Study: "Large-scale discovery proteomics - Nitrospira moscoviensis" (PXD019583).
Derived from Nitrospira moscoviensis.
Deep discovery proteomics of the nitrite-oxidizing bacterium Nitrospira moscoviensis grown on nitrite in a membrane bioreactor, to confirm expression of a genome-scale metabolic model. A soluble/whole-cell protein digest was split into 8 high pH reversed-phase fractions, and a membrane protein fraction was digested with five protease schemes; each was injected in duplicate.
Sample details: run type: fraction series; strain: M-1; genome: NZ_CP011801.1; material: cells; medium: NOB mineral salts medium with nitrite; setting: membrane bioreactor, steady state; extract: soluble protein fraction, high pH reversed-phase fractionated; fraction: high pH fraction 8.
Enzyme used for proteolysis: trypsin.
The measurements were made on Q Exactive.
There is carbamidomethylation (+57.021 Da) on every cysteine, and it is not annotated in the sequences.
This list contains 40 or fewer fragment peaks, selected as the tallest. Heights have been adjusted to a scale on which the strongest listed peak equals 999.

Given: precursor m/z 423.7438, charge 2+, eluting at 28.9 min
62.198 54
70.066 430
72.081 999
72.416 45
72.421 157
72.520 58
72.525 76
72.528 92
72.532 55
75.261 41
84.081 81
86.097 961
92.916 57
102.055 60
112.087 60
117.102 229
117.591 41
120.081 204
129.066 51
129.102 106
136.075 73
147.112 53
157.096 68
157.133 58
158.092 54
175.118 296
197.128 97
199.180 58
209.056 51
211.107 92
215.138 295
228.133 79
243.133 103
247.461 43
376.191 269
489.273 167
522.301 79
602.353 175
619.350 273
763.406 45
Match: VQPSFIR, 0.75
Measured neutral mass: 845.473 Da
Ions assigned: 70.066 [P immonium] | 72.081 [V immonium] | 86.097 [L/I immonium] | 112.087 [R-NH3 immonium] | 120.081 [F immonium] | 158.092 [y1-NH3] | 175.118 [y1] | 211.107 [b2-NH3] | 228.133 [b2] | 522.301 [y4] | 619.350 [y5]